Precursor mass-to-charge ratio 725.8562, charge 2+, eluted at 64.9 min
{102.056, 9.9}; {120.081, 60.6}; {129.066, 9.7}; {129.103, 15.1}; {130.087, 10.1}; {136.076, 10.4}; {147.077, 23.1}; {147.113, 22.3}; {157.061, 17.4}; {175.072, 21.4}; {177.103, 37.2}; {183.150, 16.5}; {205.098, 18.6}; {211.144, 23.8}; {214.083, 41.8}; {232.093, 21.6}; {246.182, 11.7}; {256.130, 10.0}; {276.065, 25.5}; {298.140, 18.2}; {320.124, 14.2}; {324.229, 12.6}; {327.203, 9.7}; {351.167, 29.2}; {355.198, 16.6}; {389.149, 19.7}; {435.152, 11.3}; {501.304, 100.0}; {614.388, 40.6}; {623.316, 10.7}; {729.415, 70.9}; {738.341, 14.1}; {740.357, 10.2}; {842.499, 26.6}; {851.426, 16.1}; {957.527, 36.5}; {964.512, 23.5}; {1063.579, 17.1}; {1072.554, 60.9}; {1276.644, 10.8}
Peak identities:
  147.113 y1 +K
  246.182 y2 +V
  501.304 y5 +PSA
  614.388 y6 +L
  729.415 y7 +D
  842.499 y8 +I
  957.527 y9 +D
  1072.554 y10 +D
  1276.644 y12 +GF
  175.072 b2 +SS
  232.093 b3 +G
  129.103 y1-H2O
  130.087 y1-NH3
  157.061 b2-H2O
  214.083 b3-H2O
  147.077 a2
  177.103 int. GF-CO
  183.150 int. LP-CO
  205.098 int. GF
  211.144 int. LP
  256.130 int. PSA
  320.124 int. GFD
  355.198 int. PSAV
  435.152 int. GFDD
  120.081 immonium F
What it could be:
1. SSGFDDIDLPSAVK (almost certain, 99%)
Molecular formula: C63H99N15O24
Calculated monoisotopic mass: 1449.6987 Da
Precursor error: -0.6 ppm
Explained intensity: 76%
Organism: Homo sapiens
Precursor neutral mass: 1449.698 Da
Residues the ladder does not order: P10-A12

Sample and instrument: The sample was prepared from Homo sapiens. Recorded for this sample: material: bladder tissue; method: LC-MS/MS, Q Exactive HF. Fragmentation mode: HCD.